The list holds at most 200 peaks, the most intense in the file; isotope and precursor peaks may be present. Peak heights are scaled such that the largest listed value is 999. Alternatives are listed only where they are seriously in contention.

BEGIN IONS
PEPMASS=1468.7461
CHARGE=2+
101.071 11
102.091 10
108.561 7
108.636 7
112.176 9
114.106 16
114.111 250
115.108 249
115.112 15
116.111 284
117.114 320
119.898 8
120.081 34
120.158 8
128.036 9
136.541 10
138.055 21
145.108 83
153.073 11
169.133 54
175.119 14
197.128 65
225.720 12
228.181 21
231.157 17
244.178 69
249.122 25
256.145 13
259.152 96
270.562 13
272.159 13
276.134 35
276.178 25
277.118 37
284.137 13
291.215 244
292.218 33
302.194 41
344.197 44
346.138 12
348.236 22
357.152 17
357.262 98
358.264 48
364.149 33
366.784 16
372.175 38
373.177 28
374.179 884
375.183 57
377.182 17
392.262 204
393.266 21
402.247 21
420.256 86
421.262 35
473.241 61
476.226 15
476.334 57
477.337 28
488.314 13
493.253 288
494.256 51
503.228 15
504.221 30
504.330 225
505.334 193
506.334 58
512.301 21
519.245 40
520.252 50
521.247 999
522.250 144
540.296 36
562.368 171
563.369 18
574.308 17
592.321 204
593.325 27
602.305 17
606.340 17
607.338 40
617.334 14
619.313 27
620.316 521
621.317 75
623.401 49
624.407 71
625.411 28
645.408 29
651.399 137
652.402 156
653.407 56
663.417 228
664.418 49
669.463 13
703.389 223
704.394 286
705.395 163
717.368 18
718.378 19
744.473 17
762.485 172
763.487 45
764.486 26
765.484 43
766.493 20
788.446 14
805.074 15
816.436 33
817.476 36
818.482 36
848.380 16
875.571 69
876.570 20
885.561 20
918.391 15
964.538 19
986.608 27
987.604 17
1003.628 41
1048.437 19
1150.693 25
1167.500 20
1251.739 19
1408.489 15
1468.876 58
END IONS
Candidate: [iTRAQ4plex]-NDFVPVFESSSNSMTFQIVTGLTK[iTRAQ4plex] [high, 99%]
Elemental formula: C126[13C]6H206N30[15N]2O41S | Cleavages seen: 15 of 23 | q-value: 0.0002 | Neutral mass: 2935.478 Da | Residues the ladder does not order: F7-M14, G21-L22
Interpreted peaks: y1 291.215; y2 392.262; y4 562.368; y5 663.417; y6 762.485; y7 875.571; y8 1003.628; y9 1150.693; y10 1251.739; b1 259.152; b2 374.179; b3 521.247; b4 620.316; b5 717.368; b6 816.436; y5-H2O 645.408; y6-H2O 744.473; y8-NH3 986.608; b2-NH3 357.152; b3-NH3 504.221; b4-H2O 602.305; a1 231.157; a3 493.253; a4 592.321; a6 788.446; VP-CO internal 169.133; VP internal 197.128; TF internal 249.122; TGL internal 272.159; FQ internal 276.134; FE internal 277.118; FVP internal 344.197; FES-H2O internal 346.138; FES internal 364.149; TFQ internal 377.182; PVFE internal 473.241; immonium Q 101.071; immonium F 120.081; whole tag 145.108; tag reporter 114.106; tag reporter 114.111; tag reporter 115.108; tag reporter 115.112; tag reporter 116.111; tag reporter 117.114; y1 M+1 292.218; b2 M+1 375.183; y2 M+1 393.266; a3 M+1 494.256; b3 M+1 522.250; y4 M+1 563.369; a4 M+1 593.325; b4 M+1 621.317; y5 M+1 664.418; y6 M+1 763.487; y6 M+2 764.486; y7 M+1 876.570; y8-NH3 M+1 987.604

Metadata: Organism of origin: Mus musculus. The sample: material: sperm; itraq mix: Cmtm4 knockout and wild type. The protein sample was treated with trypsin for digestion. Data acquired on Q Exactive.